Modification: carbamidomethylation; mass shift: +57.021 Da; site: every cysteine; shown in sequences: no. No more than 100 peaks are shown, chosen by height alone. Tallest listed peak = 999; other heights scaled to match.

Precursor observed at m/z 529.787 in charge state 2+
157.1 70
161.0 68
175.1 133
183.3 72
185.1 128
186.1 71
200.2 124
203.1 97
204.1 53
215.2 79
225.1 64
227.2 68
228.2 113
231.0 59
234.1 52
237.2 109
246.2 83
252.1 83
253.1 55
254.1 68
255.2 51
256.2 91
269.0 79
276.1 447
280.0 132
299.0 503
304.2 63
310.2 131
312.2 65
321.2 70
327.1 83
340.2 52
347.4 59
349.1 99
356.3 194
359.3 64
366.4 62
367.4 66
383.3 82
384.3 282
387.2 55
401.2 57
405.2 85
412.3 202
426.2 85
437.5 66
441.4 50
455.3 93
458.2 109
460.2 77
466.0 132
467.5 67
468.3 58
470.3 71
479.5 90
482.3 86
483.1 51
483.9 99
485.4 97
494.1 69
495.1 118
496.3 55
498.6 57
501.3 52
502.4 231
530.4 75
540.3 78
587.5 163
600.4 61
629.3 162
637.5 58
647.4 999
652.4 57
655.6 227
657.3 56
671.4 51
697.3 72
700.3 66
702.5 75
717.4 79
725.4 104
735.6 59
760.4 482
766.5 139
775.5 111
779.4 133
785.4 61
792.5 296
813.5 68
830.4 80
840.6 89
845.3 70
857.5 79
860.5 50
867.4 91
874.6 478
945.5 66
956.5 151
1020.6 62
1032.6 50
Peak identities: y5 at 647.4; b3 at 299.0; y6 at 760.4; y7 at 874.6; y2 at 276.1; a4 at 384.3; b4 at 412.3; b7-17 at 766.5; y1 at 175.1; b2 at 185.1; b8-17 at 867.4; y3 at 405.2; y7-17 at 857.5; b5 at 540.3; y8 at 945.5; y3-18 at 387.2; y4-18 at 501.3
Interpretation: LANLQNETR (prob. 99%)
PTMs: none
Chemical formula: C43H75N15O16
Calculated monoisotopic mass: 1057.5516 Da
Backbone bonds with an ion: 8 of 8
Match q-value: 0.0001
Protein: Hypothetical_protein_conserved (CGC20_5765, A0A3Q8IDW7)
Position in protein: 93-101
Measured neutral mass: 1057.559 Da
Stretches of unproven order: none

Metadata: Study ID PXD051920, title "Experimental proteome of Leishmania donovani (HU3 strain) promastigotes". Organism of origin: Leishmania donovani. Sample conditions: strain: HU3; material: promastigote cells; time: mid-logarithmic growth phase; medium: RPMI with 10% fetal bovine serum and hemin. The proteins had been digested by trypsin. Data acquired on LTQ Orbitrap Velos. Fragment m/z values are accurate only to about 0.5.